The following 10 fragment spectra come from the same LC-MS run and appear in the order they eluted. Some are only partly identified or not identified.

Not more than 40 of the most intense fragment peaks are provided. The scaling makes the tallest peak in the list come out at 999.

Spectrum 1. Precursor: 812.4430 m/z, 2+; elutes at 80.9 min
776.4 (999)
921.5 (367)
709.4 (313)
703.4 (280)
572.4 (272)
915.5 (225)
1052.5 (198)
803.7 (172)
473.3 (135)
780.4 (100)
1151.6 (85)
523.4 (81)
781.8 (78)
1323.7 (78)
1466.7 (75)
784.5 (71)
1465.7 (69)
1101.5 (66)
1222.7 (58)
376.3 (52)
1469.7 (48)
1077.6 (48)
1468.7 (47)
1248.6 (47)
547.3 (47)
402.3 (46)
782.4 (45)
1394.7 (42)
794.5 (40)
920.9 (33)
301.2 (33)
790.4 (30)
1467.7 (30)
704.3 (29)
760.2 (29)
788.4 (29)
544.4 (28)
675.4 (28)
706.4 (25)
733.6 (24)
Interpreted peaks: b_1 at 301.2; y_1 at 376.3; b_2 at 402.3; b_3 at 473.3; y_2 at 523.4; a_4 at 544.4; b_4 at 572.4; a_5 at 675.4; b_5 at 703.4; b_5 M+1 at 704.3; y_4 at 709.4; b_6-18 at 782.4; prec-18^2+ at 803.7; b_7 at 915.5; y_6 at 921.5; y_7 at 1052.5; b_9 at 1101.5; y_8 at 1151.6; y_9 at 1222.7; b_10 at 1248.6; y_10 at 1323.7
Ranking: {"(+229.16)-ATAVMPDGQ(+0.98)FK(+229.16)": 0.98}
Modifications: a TMT 6/10/11-plex tag on the N-terminus, deamidation on Q9 and a TMT 6/10/11-plex tag on K11 | Precursor neutral mass: 1622.871 Da

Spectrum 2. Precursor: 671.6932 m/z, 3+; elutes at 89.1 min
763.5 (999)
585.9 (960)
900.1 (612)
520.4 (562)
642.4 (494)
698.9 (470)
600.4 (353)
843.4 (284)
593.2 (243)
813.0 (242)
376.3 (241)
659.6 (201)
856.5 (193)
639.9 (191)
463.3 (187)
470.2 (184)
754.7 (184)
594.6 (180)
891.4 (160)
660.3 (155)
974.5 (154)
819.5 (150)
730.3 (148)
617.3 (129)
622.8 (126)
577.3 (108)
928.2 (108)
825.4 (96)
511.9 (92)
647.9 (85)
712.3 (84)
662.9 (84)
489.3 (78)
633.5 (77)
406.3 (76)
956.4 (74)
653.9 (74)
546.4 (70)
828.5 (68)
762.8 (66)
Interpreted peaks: y_1 at 376.3; y_5^2+ at 406.3; y_6^2+ at 463.3; b_5-18 at 470.2; y_2 at 489.3; y_7^2+ at 520.4; y_3 at 546.4; y_8^2+ at 585.9; y_14^3+ at 600.4; b_6 at 617.3; y_9^2+ at 642.4; y_10^2+ at 698.9; b_7-18 at 712.3; b_7 at 730.3; b_14^2+ at 762.8; y_11^2+ at 763.5; y_12^2+ at 813.0; b_15^2+ at 819.5; b_8-18 at 825.4; b_8 at 843.4; y_13^2+ at 856.5; y_14^2+ at 900.1; b_9-18 at 956.4; b_9 at 974.5
Ranking: {"DVSSVELLMNNHQGIK(+229.16)": 0.99}
Modifications: a TMT 6/10/11-plex tag on K16 | Precursor neutral mass: 2012.058 Da

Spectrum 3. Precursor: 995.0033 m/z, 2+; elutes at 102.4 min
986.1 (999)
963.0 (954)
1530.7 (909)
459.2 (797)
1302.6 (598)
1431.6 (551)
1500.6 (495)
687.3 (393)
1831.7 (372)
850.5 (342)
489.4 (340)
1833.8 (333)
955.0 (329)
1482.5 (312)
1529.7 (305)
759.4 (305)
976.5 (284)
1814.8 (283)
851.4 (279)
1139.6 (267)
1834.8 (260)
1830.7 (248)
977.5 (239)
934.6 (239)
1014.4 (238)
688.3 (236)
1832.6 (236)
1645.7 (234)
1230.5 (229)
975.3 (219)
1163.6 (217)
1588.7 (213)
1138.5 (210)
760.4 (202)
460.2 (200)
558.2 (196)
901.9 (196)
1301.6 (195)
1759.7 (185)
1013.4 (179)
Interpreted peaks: b_2 at 459.2; b_2 M+1 at 460.2; b_3 at 558.2; b_4 at 687.3; y_6 at 760.4; b_5 at 850.5; y_8 at 976.5; prec-18^2+ at 986.1; b_6 at 1013.4; y_9 at 1139.6; y_10 at 1302.6; y_11 at 1431.6; y_12 at 1530.7; b_11 at 1588.7; y_13 at 1645.7; b_13 at 1814.8
Ranking: {"(+229.16)-NDVEYYSETQ(+0.98)ELLR": 0.60}
Precursor neutral mass: 1987.992 Da

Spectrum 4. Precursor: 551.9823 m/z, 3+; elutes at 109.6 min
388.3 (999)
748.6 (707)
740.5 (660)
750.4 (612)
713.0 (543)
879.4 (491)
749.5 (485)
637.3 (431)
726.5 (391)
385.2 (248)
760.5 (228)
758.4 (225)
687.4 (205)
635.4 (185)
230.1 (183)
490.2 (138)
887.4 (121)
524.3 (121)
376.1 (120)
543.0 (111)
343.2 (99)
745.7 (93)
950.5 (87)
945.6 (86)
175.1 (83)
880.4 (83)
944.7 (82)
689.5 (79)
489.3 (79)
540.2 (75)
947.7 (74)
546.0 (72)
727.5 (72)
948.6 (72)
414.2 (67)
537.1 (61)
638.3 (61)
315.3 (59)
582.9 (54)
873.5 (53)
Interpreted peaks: y_1 at 175.1; y_3 at 385.2; y_6^2+ at 388.3; b_2 at 490.2; y_4-17 at 524.3; prec-18^3+ at 546.0; y_9^2+ at 582.9; b_8^2+ at 635.4; b_3 at 637.3; b_3 M+1 at 638.3; y_5-17 at 687.4; b_10^2+ at 740.5; b_4 at 750.4; y_6-17 at 758.4; b_5 at 879.4; b_5 M+1 at 880.4; b_6 at 950.5
Ranking: {"(+229.16)-PYFLEAYRPIR": 0.99}
Modifications: a TMT 6/10/11-plex tag on the N-terminus | Precursor neutral mass: 1652.925 Da

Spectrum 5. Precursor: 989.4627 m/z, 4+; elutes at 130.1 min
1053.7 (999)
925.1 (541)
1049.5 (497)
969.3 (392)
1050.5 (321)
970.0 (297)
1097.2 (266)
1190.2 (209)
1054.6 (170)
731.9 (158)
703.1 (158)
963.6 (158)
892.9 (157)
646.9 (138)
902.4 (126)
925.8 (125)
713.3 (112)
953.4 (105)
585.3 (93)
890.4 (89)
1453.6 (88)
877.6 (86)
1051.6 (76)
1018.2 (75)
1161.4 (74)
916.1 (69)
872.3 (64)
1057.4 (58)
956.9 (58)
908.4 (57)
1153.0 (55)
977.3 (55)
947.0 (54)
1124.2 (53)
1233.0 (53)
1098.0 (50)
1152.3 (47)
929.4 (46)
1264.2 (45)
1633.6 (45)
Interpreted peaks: y_5 at 585.3; y_20^3+ at 646.9; y_22^3+ at 703.1; y_23^3+ at 731.9; y_18^2+ at 877.6; y_27-18^3+ at 892.9; b_6 at 902.4; b_14^2+ at 925.1; y_20^2+ or y_29^3+ at 969.3; y_30^3+ at 1018.2; b_7 at 1049.5; b_7 M+1 at 1050.5; y_22^2+ at 1053.7; y_23^2+ at 1097.2; y_24^2+ at 1161.4; y_29^2+ at 1453.6; b_12 at 1633.6
Ranking: {"(+229.16)-DTLDDLFPNEDEQSPAPSPGGGDVSGQHGGYEIPAR via the M+1 peak": 0.60}
Precursor neutral mass: 3953.822 Da (M+1 peak)

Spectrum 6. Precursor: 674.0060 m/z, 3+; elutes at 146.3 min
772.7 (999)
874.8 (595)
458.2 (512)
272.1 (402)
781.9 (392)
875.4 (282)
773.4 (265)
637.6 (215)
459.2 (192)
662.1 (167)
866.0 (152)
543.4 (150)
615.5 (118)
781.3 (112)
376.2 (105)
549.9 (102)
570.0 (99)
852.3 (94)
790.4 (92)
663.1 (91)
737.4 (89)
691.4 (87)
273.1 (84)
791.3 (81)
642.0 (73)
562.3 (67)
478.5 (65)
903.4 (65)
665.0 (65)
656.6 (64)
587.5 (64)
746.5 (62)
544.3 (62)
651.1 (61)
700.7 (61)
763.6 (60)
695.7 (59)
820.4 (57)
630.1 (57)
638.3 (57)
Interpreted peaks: y_2 at 272.1; y_3 at 458.2; y_3 M+1 at 459.2; b_3 at 543.4; b_3 M+1 at 544.3; b_9-18^2+ at 549.9; b_10^2+ at 615.5; b_13-18^2+ at 772.7; y_6-17 at 773.4; b_13^2+ at 781.3; y_6 at 790.4; b_14^2+ at 874.8; y_7 at 903.4
Ranking: {"(+229.16)-ISLPDGGSC(+57.02)LC(+57.02)TAWPR via the M+1 peak": 0.90}
Modifications: a TMT 6/10/11-plex tag on the N-terminus, carbamidomethylation on C9 and carbamidomethylation on C11 | Precursor neutral mass: 2018.996 Da (M+1 peak)

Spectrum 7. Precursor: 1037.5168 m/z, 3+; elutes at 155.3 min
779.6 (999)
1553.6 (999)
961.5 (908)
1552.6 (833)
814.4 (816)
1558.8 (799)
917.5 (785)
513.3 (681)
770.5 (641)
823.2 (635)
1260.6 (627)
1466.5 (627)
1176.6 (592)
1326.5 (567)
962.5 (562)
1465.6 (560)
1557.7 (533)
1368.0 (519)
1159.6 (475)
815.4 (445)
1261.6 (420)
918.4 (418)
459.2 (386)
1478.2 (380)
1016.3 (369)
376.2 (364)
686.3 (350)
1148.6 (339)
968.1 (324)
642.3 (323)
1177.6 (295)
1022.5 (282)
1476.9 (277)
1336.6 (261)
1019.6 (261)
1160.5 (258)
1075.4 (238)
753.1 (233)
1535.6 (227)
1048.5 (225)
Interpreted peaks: y_1 at 376.2; b_2 at 459.2; y_2 at 513.3; y_3 at 642.3; b_4 at 686.3; y_4 at 770.5; y_11^2+ at 779.6; b_5 at 814.4; b_5 M+1 at 815.4; y_12^2+ at 823.2; y_5 at 917.5; y_5 M+1 at 918.4; b_6 at 961.5; b_6 M+1 at 962.5; y_15-18^2+ at 1022.5; b_7 at 1048.5; y_16^2+ at 1075.4; y_17^2+ at 1148.6; y_7 at 1159.6; y_7 M+1 at 1160.5; b_8 at 1176.6; b_8 M+1 at 1177.6; y_8 at 1260.6; y_8 M+1 at 1261.6; y_20^2+ at 1326.5; b_9 at 1336.6; b_21^2+ at 1368.0; b_10 at 1465.6; b_10 M+1 at 1466.5; b_11-17 at 1535.6; b_11 at 1552.6; b_11 M+1 at 1553.6; y_11 at 1557.7
Ranking: {"(+229.16)-NDNLQFSQC(+57.02)ESPSLTELFQEHK(+229.16) via the M+1 peak": 0.98}
Modifications: a TMT 6/10/11-plex tag on the N-terminus, carbamidomethylation on C9 and a TMT 6/10/11-plex tag on K22 | Precursor neutral mass: 3109.529 Da (M+1 peak)

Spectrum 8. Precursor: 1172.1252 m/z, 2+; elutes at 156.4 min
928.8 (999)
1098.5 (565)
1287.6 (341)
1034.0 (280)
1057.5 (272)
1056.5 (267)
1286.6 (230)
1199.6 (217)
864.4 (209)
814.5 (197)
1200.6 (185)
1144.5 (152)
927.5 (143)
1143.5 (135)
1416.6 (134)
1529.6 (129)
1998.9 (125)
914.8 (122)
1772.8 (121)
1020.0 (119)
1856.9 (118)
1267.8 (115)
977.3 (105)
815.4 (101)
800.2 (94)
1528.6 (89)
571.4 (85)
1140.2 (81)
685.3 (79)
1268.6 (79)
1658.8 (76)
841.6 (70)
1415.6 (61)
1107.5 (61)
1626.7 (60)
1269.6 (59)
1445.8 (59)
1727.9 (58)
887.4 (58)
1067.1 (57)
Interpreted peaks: b_3 at 571.4; b_4 at 685.3; b_5 at 814.5; b_5 M+1 at 815.4; b_6 at 927.5; b_12^2+ at 928.8; b_13^2+ at 977.3; b_14^2+ at 1034.0; b_7 at 1056.5; b_15^2+ at 1098.5; b_8 at 1143.5; y_8 at 1199.6; y_8 M+1 at 1200.6; y_9 at 1286.6; y_10 at 1415.6; y_11 at 1528.6
Ranking: {"(+229.16)-DLLNELESPK(+229.16)EEPIEE via the M+1 peak": 0.95}
Modifications: a TMT 6/10/11-plex tag on the N-terminus and a TMT 6/10/11-plex tag on K10 | Precursor neutral mass: 2342.236 Da (M+1 peak)

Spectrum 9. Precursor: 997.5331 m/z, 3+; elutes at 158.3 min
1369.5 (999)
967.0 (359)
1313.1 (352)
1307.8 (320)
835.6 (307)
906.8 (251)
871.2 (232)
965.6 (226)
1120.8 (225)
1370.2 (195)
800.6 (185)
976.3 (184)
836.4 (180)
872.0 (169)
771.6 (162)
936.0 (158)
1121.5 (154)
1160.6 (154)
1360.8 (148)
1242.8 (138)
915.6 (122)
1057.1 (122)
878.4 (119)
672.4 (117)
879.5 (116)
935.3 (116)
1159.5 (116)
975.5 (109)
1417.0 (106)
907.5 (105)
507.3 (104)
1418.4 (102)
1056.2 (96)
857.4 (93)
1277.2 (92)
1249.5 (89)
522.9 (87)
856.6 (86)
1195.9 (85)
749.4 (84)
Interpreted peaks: y_2 at 507.3; b_5^2+ at 522.9; y_4 at 749.4; b_10^2+ at 771.6; b_12^2+ at 835.6; b_13^2+ at 871.2; y_5 at 878.4; y_15-18^2+ at 915.6; b_14^2+ at 935.3; b_16^2+ at 1056.2; b_17^2+ or y_7 at 1120.8
Ranking: {"(+229.16)-C(+57.02)K(+229.16)PSLPAEAEGAAQELENQMK(+229.16) via the M+2 peak": 0.90}
Modifications: a TMT 6/10/11-plex tag on the N-terminus, carbamidomethylation on C1, a TMT 6/10/11-plex tag on K2 and a TMT 6/10/11-plex tag on K21 | Precursor neutral mass: 2989.577 Da (M+2 peak)

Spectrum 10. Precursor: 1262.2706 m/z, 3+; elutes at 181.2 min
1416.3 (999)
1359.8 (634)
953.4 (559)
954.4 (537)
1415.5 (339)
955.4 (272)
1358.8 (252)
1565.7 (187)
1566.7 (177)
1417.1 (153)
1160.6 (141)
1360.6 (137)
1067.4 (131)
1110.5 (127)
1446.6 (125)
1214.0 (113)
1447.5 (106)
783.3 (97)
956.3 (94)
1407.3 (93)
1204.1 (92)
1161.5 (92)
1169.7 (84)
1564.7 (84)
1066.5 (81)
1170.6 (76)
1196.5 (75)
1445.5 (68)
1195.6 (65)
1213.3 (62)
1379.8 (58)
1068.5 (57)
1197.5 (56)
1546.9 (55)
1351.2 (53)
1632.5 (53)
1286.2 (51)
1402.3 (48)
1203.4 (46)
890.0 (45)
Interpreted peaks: b_12^2+ at 783.3; y_8 at 953.4; y_9 at 1066.5; b_19-17^2+ or b_19-18^2+ at 1160.6; y_10 at 1195.6; b_22^2+ or y_11 at 1358.8; y_24^2+ at 1359.8; b_23^2+ at 1415.5; y_12 at 1445.5; b_12-18 at 1546.9; b_12 or b_26-18^2+ at 1564.7
Ranking: {"(+229.16)-LHQLLTEENAGEPDSWSSLSYEIPYGDC(+57.02)SVR via the M+3 peak": 0.55}
Precursor neutral mass: 3783.790 Da (M+3 peak)

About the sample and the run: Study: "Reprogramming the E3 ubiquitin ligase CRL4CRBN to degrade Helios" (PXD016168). The sample is from Homo sapiens. The sample: run type: fraction series; strain: Jurkat; material: cells; health: T-cell acute lymphoblastic leukemia cell line; time: 4 hours; tmt channels: vehicle (DMSO) x3, ALV1 1 µM, ALV2 1 µM; fraction: 6. Protein cleavage by trypsin. Instrument: Orbitrap Fusion Lumos, CID. Low-resolution MS/MS; allow 0.5 m/z on fragment masses.